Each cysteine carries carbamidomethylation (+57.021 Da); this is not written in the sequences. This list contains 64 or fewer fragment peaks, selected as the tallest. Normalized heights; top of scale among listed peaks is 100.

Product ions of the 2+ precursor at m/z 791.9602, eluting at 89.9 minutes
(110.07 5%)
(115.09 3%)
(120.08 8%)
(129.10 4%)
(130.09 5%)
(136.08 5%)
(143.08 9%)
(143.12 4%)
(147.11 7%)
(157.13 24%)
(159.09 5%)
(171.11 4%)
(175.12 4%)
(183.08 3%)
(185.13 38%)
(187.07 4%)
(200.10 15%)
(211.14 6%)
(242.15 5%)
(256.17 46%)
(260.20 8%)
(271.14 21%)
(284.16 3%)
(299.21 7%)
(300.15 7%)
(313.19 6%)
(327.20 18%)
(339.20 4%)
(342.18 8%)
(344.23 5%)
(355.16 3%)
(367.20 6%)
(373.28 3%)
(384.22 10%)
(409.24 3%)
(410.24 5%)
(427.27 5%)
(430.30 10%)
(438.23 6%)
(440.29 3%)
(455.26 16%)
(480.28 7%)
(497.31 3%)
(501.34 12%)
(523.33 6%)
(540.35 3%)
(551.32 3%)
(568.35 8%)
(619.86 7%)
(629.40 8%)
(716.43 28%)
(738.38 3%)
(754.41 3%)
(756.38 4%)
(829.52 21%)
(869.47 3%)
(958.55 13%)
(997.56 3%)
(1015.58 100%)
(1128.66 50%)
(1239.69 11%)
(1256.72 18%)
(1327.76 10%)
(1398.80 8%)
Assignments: 115.09 (AA-CO internal) | 129.10 (y1-H2O+) | 130.09 (y1-NH3+) | 143.08 (AA internal) | 143.12 (LG-CO internal) | 147.11 (y1+) | 157.13 (a2+) | 171.11 (LG internal) | 185.13 (b2+) | 187.07 (GE internal) | 200.10 (AQ internal) | 242.15 (QL internal) | 256.17 (b3+) | 260.20 (y2+) | 271.14 (AAQ internal) | 299.21 (a4+) | 300.15 (LGE internal) | 313.19 (AQL internal) | 327.20 (b4+) | 373.28 (y3+) | 384.22 (LAAQ internal) | 427.27 (a5+) | 430.30 (y4+) | 438.23 (b5-NH3+) | 455.26 (b5+) | 501.34 (y5+) | 540.35 (a6+) | 551.32 (b6-NH3+) | 568.35 (b6+) | 619.86 (y12-H2O++) | 629.40 (y6+) | 716.43 (y7+) | 754.41 (b8+) | 829.52 (y8+) | 958.55 (y9+) | 997.56 (y10-H2O+) | 1015.58 (y10+) | 1128.66 (y11+) | 1239.69 (y12-NH3+) | 1256.72 (y12+) | 1327.76 (y13+) | 1398.80 (y14+)
Peptide call: ALAAQLGELSQAGLLK (firm)
Mods: none; Calculated mass: 1581.9090 Da; Precursor mass error: -2.0 ppm; Matched intensity: 85%; Backbone bonds with an ion: 14 of 15; Order not fixed by the main ion series: A1-L2

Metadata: This one is from Methylocystis hydrogenophila. The sample: strain: SC2; material: cells. The protease used was trypsin. The spectra were recorded on Q Exactive.